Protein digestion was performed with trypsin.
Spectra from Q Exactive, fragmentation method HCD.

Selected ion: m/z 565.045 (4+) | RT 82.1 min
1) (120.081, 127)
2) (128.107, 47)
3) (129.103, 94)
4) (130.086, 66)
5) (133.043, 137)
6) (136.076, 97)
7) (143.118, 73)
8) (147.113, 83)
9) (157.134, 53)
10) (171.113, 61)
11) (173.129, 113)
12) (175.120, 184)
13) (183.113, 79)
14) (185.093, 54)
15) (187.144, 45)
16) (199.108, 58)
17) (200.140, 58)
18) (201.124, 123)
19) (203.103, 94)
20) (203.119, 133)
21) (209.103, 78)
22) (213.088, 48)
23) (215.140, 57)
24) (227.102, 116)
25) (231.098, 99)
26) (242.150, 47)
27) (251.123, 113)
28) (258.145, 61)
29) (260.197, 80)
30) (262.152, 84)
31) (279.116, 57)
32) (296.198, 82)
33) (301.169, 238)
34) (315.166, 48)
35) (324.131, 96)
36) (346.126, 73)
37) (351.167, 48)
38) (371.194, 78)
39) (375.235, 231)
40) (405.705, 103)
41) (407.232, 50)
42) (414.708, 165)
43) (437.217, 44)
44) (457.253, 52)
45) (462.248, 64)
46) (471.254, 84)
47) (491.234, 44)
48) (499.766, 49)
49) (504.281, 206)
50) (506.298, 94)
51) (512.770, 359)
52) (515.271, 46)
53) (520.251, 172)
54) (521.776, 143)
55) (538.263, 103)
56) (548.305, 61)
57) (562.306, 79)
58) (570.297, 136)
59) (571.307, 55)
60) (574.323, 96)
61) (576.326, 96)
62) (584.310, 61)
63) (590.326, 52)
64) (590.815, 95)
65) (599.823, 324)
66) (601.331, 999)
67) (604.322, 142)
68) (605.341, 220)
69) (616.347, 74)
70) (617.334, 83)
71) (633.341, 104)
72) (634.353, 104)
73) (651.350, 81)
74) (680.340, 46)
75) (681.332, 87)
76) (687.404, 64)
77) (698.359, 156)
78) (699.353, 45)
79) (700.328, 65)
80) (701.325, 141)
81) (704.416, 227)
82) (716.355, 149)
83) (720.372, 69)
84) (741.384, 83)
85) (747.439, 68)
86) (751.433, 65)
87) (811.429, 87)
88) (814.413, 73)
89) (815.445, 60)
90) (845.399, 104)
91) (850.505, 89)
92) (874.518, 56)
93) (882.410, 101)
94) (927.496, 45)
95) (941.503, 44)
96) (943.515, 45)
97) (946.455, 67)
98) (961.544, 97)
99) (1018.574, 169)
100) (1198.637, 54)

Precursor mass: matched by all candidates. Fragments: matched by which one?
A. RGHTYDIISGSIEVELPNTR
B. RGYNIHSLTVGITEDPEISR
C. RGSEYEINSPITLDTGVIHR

RGYNIHSLTVGITEDPEISR, candidate B. b and y ion matches: 2 for A, 20 for B and 1 for C.

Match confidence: 99%
Peak assignments: y1 +R 175.120, y2 +S 262.152, y3 +I 375.235, y4 +E 504.281, y5 +P 601.331, y5^2+ 301.169, y6 +D 716.355, y7 +E 845.399, y8 +T 946.455, b4 491.234, b5 +I 604.322, b6 +H 741.384, b6^2+ 371.194, b7^2+ +S 414.708, b8 +L 941.503, b8^2+ 471.254, b9^2+ +T 521.776, b10^2+ +V 571.307, b11 +G 1198.637, b11^2+ 599.823, y5-NH3 584.310, y6-H2O 698.359, b7-H2O^2+ 405.705, b8-H2O^2+ 462.248, b9-H2O^2+ 512.770, b10-H2O^2+ 562.306, b11-H2O^2+ 590.815, a5 576.326, internal GI-CO 143.118, internal GI 171.113, internal SL-CO 173.129, internal SL-H2O 183.113, internal DP-CO 185.093, internal LT-CO 187.144, internal PE-CO 199.108, internal SL 201.124, internal TE-CO 203.103, internal DP 213.088, internal LT 215.140, internal PE 227.102, internal TE 231.098, internal TVG 258.145, internal TED 346.126, Y immonium 136.076